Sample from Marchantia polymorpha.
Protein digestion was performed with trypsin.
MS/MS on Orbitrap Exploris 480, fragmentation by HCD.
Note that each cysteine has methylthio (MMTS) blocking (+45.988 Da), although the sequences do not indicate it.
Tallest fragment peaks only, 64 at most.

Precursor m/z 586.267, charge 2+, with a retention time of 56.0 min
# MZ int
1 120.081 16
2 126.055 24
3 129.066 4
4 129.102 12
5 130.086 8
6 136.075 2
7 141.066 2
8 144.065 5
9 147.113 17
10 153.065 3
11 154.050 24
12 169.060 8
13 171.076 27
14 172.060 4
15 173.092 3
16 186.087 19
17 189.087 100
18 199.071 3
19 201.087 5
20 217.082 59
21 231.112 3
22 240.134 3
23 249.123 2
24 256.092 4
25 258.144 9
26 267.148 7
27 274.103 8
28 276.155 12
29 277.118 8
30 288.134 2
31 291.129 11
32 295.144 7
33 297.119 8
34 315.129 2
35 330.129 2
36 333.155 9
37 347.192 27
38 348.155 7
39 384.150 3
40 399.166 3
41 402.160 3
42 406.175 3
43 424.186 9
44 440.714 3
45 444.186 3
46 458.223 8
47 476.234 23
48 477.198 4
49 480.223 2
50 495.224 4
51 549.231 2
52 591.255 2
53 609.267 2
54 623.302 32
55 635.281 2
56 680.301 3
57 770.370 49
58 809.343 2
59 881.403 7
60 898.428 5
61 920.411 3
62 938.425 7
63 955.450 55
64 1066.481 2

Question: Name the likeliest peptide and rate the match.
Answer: SEGQFFEAEK
Probability correct: 99%

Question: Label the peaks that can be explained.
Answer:
mz,ion
147.11,y_1
276.16,y_2
347.19,y_3
476.23,y_4
623.30,y_5
770.37,y_6
898.43,y_7
955.45,y_8
217.08,b_2
274.10,b_3
402.16,b_4
549.23,b_5
129.10,y_1-H2O
130.09,y_1-NH3
258.14,y_2-H2O
458.22,y_4-H2O
881.40,y_7-NH3
440.71,y_7-H2O 2+
938.43,y_8-NH3
1066.48,y_9-H2O
199.07,b_2-H2O
256.09,b_3-H2O
384.15,b_4-H2O
189.09,a_2
173.09,internal EA-CO
186.09,internal GQ
201.09,internal EA
249.12,internal FE-CO
267.15,internal FF-CO
277.12,internal FE
295.14,internal FF
297.12,internal EGQ-H2O
315.13,internal EGQ
330.13,internal EAE
333.16,internal GQF
348.16,internal FEA
406.18,internal FFE-H2O
424.19,internal FFE
477.20,internal FEAE
480.22,internal GQFF
495.22,internal FFEA
120.08,immonium F

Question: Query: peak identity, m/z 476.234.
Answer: m/z 476.234 represents y_4, namely the last 4 residues (EAEK), charge 1+.